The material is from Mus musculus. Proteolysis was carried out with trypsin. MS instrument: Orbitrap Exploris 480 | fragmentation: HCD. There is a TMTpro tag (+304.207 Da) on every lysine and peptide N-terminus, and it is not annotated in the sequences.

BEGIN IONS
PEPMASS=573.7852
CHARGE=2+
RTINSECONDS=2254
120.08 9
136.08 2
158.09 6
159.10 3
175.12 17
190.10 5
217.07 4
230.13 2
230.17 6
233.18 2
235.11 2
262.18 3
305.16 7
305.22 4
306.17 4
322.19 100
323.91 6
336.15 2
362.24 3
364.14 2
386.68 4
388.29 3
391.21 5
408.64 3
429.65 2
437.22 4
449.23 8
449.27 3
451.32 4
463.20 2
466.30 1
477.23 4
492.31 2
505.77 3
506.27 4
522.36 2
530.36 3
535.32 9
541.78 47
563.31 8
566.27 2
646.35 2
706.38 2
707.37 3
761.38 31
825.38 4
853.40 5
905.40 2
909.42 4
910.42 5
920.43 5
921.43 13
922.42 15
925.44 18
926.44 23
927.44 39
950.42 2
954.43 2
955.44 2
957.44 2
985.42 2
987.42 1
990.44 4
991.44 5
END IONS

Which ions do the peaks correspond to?
175.12 -> y1 +R; 322.19 -> y2 +F; 437.22 -> y3 +D; 362.24 -> b1 +G; 449.27 -> b2 +S; 563.31 -> b3 +N; 825.38 -> b5 +M[+15.9949]D; 158.09 -> y1-NH3; 305.16 -> y2-NH3; 646.35 -> b4-CH4SO; 761.38 -> b5-CH4SO; 954.43 -> b6-H2O; 535.32 -> a3; 541.78 -> p-CH4SO++; 120.08 -> imm. F; 305.22 -> intact tag

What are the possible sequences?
{"GSNM[+15.9949]DFR": "near certain"}

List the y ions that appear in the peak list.
y1, y2 and y3.

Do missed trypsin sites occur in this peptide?
There are none.